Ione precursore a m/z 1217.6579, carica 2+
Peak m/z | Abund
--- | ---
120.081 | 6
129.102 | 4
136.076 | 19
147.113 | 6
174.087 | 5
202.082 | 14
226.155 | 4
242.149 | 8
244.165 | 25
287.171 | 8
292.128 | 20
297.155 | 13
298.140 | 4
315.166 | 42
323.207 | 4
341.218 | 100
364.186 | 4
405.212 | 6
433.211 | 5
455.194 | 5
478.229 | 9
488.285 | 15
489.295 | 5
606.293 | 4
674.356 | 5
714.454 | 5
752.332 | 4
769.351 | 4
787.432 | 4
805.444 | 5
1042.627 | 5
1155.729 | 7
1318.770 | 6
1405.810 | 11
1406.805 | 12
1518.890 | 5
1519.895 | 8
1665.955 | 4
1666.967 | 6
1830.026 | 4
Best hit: NSLYQYFLSYLQSLLLFPPK
Confidence: very high
Modifications: none
Backbone bonds with an ion: 14 of 19
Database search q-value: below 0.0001
Source protein: MICOS complex subunit Mic60 (Immt, Q8CAQ8)
Residues: 652-671
Protein's organism: Mus musculus
Fragment matches: {"imm(F)": 120.08, "y1-H2O": 129.10, "imm(Y)": 136.08, "y1": 147.11, "a2": 174.09, "b2": 202.08, "y2-H2O": 226.16, "int(LQ)": 242.15, "y2": 244.17, "a3": 287.17, "int(YQ)": 292.13, "b3-H2O": 297.16, "b3-NH3": 298.14, "b3": 315.17, "y3-H2O": 323.21, "y3": 341.22, "int(SLY)": 364.19, "int(LYQ)": 405.21, "int(YQY)": 455.19, "b4": 478.23, "y4": 488.29, "b5": 606.29, "y6": 714.45, "b6": 769.35, "y9": 1042.63, "y11": 1318.77, "y12": 1405.81, "y12 isotope": 1406.81, "y13": 1518.89, "y13 isotope": 1519.90, "y14": 1665.96, "y14 isotope": 1666.97}

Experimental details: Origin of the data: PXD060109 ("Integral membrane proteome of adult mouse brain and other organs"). The sample was obtained from Mus musculus. The peptides come from proteins digested with trypsin.